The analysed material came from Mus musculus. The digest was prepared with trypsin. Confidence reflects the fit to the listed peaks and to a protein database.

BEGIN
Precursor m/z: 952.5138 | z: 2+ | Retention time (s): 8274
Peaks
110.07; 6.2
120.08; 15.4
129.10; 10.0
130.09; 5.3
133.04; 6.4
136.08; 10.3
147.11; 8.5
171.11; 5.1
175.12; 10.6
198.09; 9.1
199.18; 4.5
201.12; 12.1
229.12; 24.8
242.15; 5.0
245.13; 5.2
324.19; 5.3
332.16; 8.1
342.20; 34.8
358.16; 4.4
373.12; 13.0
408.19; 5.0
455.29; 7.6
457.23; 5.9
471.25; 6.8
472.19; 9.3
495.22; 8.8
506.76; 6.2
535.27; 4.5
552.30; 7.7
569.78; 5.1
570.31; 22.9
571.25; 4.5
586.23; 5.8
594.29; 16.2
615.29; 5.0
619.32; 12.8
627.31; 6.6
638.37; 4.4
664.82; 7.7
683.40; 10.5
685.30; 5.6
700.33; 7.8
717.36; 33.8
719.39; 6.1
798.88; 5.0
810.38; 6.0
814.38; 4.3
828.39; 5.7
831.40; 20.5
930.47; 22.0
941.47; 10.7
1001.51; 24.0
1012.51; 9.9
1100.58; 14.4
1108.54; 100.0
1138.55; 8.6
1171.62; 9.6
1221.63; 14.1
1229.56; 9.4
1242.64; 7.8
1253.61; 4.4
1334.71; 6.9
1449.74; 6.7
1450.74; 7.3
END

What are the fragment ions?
[(1108.54, "y9"), (342.20, "b3"), (229.12, "b2"), (570.31, "b5"), (831.40, "y7-NH3"), (1221.63, "y10"), (201.12, "a2"), (175.12, "y1"), (683.40, "b6"), (136.08, "imm Y"), (552.30, "b5-H2O"), (455.29, "b4"), (1450.74, "y12 isotope"), (1334.71, "y11"), (1449.74, "y12"), (719.39, "y6"), (324.19, "b3-H2O")]

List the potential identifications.
EVILDLIPYENIMVSR
Probability correct: 0.99
Likely also present: SPFYVSFLAGC(+57.02)VAGSAAAVAVNPC(+57.02)DVVK (3+), giving y1 147.11, b3 332.16, b4 495.22, b5 594.29, y6 717.36, b7 828.39, y8 930.47, b8 941.47, y9 1001.51, y10 1100.58, y11 1171.62, b11 1229.56, y12 1242.64